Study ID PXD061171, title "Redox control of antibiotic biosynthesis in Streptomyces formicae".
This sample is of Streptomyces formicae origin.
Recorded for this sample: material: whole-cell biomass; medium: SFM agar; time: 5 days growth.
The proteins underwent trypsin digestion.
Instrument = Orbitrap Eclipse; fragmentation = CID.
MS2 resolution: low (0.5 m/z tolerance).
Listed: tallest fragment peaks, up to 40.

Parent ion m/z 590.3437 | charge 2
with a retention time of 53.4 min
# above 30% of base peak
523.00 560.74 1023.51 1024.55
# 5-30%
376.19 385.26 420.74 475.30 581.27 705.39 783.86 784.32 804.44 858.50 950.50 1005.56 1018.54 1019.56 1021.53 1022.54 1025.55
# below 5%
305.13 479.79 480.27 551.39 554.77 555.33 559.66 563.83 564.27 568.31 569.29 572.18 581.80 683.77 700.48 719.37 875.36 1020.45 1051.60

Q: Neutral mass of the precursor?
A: Subtract 1.00728 from the m/z and multiply the result by 2: 1178.673 Da.

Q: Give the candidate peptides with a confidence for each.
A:
* [TMTpro]-AVPQSAFR (0.99)

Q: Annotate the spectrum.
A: 305.13 y2-NH3; 376.19 b1 or y3-NH3; 475.30 b2; 480.27 y4; 555.33 b3-NH3; 581.27 precursor-H2O(2+); 700.48 b4; 705.39 y6; 804.44 y7; 858.50 b6; 1005.56 b7